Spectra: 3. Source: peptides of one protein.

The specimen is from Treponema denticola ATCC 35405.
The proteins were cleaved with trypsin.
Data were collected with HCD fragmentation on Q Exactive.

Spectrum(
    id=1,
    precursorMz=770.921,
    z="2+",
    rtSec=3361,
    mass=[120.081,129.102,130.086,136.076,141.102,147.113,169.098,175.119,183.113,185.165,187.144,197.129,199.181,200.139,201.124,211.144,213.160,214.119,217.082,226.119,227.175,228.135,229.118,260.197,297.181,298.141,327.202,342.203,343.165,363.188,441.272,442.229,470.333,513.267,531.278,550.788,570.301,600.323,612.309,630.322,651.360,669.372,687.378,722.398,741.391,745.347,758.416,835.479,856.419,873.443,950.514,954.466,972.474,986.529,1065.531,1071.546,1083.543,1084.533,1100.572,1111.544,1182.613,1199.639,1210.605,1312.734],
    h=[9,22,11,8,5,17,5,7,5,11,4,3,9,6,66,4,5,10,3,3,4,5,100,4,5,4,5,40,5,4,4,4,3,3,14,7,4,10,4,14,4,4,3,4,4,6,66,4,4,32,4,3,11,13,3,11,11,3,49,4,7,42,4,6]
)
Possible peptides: {"DLIVNIDARPASEK": "secure"}
Peak labels: 129.102 is y1-H2O, 130.086 is y1-NH3, 141.102 is internal PA-CO, 147.113 is y1, 169.098 is internal PA, 185.165 is internal IV-CO, 199.181 is internal LI-CO, 200.139 is internal NI-CO, 201.124 is a2, 213.160 is internal IV, 214.119 is internal VN, 217.082 is internal SE, 227.175 is internal LI, 228.135 is internal NI, 229.118 is b2, 327.202 is internal IVN, 342.203 is b3, 363.188 is y3, 441.272 is b4, 442.229 is internal VNID, 513.267 is y5-H2O, 531.278 is y5, 550.788 is y10++, 600.323 is y11++, 669.372 is y6-H2O, 687.378 is y6, 741.391 is y7-NH3, 758.416 is y7, 856.419 is y8-NH3, 873.443 is y8, 986.529 is y9, 1083.543 is y10-NH3, 1100.572 is y10, 1182.613 is y11-NH3, 1199.639 is y11, 1312.734 is y12

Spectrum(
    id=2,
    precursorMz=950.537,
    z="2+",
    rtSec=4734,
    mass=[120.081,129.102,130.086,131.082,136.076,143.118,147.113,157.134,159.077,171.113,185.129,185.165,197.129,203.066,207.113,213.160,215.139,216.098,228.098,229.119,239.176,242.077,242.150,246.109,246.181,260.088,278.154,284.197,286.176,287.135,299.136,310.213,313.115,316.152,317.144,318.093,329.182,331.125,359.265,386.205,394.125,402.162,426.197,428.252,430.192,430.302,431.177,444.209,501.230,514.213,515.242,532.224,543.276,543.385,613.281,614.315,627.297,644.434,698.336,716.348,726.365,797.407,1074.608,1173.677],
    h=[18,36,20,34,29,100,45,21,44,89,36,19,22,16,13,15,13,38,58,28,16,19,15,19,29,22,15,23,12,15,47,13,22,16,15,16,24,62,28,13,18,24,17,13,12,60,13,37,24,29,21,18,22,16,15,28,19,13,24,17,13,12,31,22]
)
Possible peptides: {"AVIDSGALVSDDLTIALVK": "secure"}
Peak labels: 129.102 is y1-H2O, 130.086 is y1-NH3, 143.118 is a2, 147.113 is y1, 171.113 is b2, 216.098 is internal SGA, 242.077 is internal DSG-H2O, 242.150 is internal GAL, 246.181 is y2, 260.088 is internal DSG, 284.197 is b3, 286.176 is internal TIA, 316.152 is internal IDS, 318.093 is internal SDD, 329.182 is internal SGAL, 331.125 is internal DSGA, 359.265 is y3, 430.302 is y4, 431.177 is internal SDDL, 543.276 is b6, 543.385 is y5, 614.315 is b7, 644.434 is y6, 1074.608 is y10, 1173.677 is y11

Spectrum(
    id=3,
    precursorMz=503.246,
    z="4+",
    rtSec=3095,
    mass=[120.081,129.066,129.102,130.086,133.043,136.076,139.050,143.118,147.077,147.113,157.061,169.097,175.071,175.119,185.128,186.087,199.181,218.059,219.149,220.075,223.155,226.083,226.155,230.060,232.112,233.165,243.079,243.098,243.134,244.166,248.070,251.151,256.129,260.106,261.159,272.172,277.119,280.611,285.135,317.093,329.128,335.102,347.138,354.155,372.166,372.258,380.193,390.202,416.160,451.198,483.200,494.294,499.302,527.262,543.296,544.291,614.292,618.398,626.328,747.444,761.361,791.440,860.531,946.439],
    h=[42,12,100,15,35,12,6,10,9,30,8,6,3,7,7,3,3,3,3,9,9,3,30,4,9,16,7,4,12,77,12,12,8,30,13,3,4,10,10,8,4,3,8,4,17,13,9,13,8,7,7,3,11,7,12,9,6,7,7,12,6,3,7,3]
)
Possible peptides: {"VC[Carbamidomethyl]SSC[Carbamidomethyl]GQSFHIEFVKPK": "secure"}
Peak labels: 120.081 is imm. F, 129.102 is y1-H2O, 130.086 is y1-NH3, 133.043 is imm. C(cam), 147.113 is y1, 226.155 is y2-H2O, 232.112 is a2, 244.166 is y2, 260.106 is b2, 317.093 is internal C[Carbamidomethyl]SS-H2O, 329.128 is b3-H2O, 335.102 is internal C[Carbamidomethyl]SS, 347.138 is b3, 354.155 is internal SFH-H2O, 372.166 is internal SFH, 372.258 is y3, 380.193 is internal HIE, 390.202 is internal IEF, 416.160 is b4-H2O, 499.302 is y8++, 527.262 is internal FHIE, 618.398 is y5, 747.444 is y6, 860.531 is y7

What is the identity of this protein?
Adenylate kinase (adk, Q73NP0).

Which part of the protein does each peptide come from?
AVIDSGALVSDDLTIALVK (51-69), VCSSCGQSFHIEFVKPK (124-140), DLIVNIDARPASEK (185-198).

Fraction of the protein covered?
The sequence coverage is 50 of 209 residues, equal to 24%.